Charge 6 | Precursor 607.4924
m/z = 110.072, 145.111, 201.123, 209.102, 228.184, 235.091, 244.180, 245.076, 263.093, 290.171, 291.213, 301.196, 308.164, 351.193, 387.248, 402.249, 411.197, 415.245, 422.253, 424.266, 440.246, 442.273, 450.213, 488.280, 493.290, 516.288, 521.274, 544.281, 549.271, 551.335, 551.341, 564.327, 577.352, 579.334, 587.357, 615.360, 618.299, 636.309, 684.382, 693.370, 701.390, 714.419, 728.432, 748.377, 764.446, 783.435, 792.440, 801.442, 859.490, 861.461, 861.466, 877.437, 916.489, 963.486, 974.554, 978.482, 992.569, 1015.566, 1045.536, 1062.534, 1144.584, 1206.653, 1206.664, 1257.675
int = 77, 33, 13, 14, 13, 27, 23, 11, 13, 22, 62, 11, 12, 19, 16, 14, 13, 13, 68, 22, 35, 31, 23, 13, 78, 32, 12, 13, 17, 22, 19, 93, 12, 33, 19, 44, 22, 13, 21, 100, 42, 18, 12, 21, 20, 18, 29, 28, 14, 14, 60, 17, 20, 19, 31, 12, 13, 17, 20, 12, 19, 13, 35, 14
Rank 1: (itraq4)-VPTHNVSLVDLTC(mmts)IVNK(itraq4)EVSVDEIHAAMK(itraq4)
Assignment confidence: firm
Close rivals: none close
Monoisotopic mass: 3638.9200 Da; Precursor mass error: -2.5 ppm; Share of listed intensity explained: 64%; Bond coverage: 14 of 28; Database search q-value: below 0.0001; Precursor neutral mass: 3638.911 Da; Order not shown by the fragments: P2-T3, V9-D10, L11-V21, D22-I24
Fragment assignments: b5 at 693.370, y4 at 564.327, y3 at 493.290, imm. H at 110.072, y2 at 422.253, y1 at 291.213, b21+++ at 861.466, internal VNK(itraq4)E at 615.360, y5 at 701.390, b7++ at 440.246, b10 at 1206.664, b4 at 579.334, internal NK(itraq4)E at 516.288, b3 at 442.273, b8-H2O at 974.554, b6 at 792.440, b1 at 244.180, b4++ at 290.171, b3-H2O at 424.266, a6 at 764.446, a4 at 551.341, y5++ at 351.193, internal NK(itraq4) at 387.248, internal HA at 209.102, b8-NH3++ at 488.280, internal SL at 201.123, internal PTHNVS at 636.309, b8 at 992.569, internal DE at 245.076

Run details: The specimen is from Acidithiobacillus ferrooxidans ATCC 53993. Conditions of this sample: strain: ATCC 53993; material: cells; itraq mix: control (114), adapted to 100 mM CdSO4 (115), 60 min shock in 75 mM CdSO4 (116). Enzymatic digestion was performed using trypsin. The data come from TripleTOF 5600.